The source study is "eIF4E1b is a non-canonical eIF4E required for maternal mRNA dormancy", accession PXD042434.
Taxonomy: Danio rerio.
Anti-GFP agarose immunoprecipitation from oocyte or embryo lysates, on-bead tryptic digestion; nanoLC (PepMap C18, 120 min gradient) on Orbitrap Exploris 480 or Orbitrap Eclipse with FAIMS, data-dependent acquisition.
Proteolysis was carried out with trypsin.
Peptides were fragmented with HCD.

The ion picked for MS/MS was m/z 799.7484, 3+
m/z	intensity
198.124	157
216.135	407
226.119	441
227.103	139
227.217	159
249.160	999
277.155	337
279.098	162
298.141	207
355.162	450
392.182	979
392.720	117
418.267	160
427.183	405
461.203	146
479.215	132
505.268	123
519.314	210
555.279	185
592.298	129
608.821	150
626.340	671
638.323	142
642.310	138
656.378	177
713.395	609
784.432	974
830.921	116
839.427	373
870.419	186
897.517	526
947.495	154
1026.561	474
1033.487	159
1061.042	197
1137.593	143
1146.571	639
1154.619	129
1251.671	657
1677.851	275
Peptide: IYDLSKPEAEPQEIAGHTSAIK [99%]
Molecular formula: C106H169N27O36
Theoretical neutral mass: 2396.2224 Da
Share of listed intensity explained: 89%
Cleavages seen: 14 of 21
Observed mass: 2396.223 Da
Peak assignments: int(PQ-CO) = 198.124, int(SK) = 216.135, int(PQ) = 226.119, int(PE) = 227.103, a2 = 249.160, b2 = 277.155, int(YD) = 279.098, int(PEA) = 298.141, int(EPQ) = 355.162, b3 = 392.182, y8 2+ = 392.720, y4 = 418.267, int(PEAE) = 427.183, int(YDLS) = 479.215, b4 = 505.268, y5 = 519.314, b5 = 592.298, y12 2+ = 626.340, y6 = 656.378, y7 = 713.395, y8 = 784.432, y16-NH3 2+ = 830.921, y16 2+ = 839.427, y9 = 897.517, y10 = 1026.561, y20 2+ = 1061.042, y11-NH3 = 1137.593, b10 = 1146.571, y11 = 1154.619, y12 = 1251.671, y16 = 1677.851